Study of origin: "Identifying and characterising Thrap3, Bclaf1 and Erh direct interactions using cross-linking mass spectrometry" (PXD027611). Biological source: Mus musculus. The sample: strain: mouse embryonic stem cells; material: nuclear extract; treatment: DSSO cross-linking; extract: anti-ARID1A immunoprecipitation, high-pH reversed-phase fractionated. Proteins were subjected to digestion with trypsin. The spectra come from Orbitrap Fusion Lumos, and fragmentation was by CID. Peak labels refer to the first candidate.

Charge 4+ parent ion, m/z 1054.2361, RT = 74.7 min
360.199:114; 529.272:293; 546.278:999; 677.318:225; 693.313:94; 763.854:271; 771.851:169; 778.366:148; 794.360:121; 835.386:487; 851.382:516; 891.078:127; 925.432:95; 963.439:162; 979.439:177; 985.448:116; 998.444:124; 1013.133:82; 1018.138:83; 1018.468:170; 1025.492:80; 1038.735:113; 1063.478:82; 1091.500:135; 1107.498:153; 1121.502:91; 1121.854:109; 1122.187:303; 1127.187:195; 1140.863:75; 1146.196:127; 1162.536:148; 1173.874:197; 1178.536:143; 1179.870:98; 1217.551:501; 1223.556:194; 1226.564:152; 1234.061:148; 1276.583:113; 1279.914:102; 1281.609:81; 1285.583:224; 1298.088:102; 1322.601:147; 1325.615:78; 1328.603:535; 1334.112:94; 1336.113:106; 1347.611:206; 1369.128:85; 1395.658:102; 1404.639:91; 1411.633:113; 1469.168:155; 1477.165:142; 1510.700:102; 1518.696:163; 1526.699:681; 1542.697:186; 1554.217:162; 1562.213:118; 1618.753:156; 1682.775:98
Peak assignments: y3 360.199, b5 529.272, y4 546.278, y5 693.313, b15++ 763.854, y6 794.360, y7 851.382, y8 979.439, b19++ 998.444, b11 1025.492, y9 1107.498, y10 1178.536, b24-NH3++ 1217.551, b13 1281.609, b26++ 1325.615, y25-NH3++ 1336.113, b27++ 1369.128, b14 1395.658, b28++ 1404.639, b29++ 1469.168, b30++ 1518.696, b15 1526.699, b31++ 1554.217
Peptide call: DRVSAPPGSSAQQNMPPQM(+15.99)MGGPIQASAEVAQQGTM(+15.99)WQGR, tentative, 50% or DRVSAPPGSSAQQNM(+15.99)PPQMMGGPIQASAEVAQQGTM(+15.99)WQGR, doubtful, 15% or DRVSAPPGSSAQQNMPPQMM(+15.99)GGPIQASAEVAQQGTM(+15.99)WQGR, doubtful, 15%
These differ only in where the modification sits.